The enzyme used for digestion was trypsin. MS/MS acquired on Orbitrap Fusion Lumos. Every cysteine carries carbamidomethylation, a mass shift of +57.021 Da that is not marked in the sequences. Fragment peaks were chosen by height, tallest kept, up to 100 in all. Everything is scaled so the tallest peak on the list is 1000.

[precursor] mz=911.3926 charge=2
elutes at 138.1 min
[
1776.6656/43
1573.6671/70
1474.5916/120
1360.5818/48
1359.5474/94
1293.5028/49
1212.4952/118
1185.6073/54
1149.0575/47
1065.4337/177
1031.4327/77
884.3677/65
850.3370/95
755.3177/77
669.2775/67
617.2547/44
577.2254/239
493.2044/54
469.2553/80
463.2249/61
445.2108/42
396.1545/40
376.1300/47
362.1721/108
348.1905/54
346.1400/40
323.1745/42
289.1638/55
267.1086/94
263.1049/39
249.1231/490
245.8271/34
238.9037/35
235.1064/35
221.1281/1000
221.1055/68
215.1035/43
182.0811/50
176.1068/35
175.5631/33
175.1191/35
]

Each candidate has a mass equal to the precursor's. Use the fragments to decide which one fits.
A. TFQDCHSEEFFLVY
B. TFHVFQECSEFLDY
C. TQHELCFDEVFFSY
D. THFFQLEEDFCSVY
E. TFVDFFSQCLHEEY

Answer E: TFVDFFSQCLHEEY. Series b and y, matched ions: 3 for A, 4 for B, 2 for C, 1 for D and 11 for E.

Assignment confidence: 99%
Assigned peaks:
| m/z | ion |
|---|---|
| 182.08 | y1 |
| 215.10 | internal VD |
| 221.13 | a2 |
| 235.11 | internal FS |
| 249.12 | b2 |
| 263.10 | internal DF |
| 267.11 | internal HE |
| 348.19 | b3 |
| 362.17 | internal FVD |
| 376.13 | internal SQC |
| 445.21 | b4-H2O |
| 463.22 | b4 |
| 577.23 | y4 |
| 850.34 | y6 |
| 1065.43 | y8 |
| 1212.50 | y9 |
| 1359.55 | y10 |
| 1474.59 | y11 |
| 1573.67 | y12 |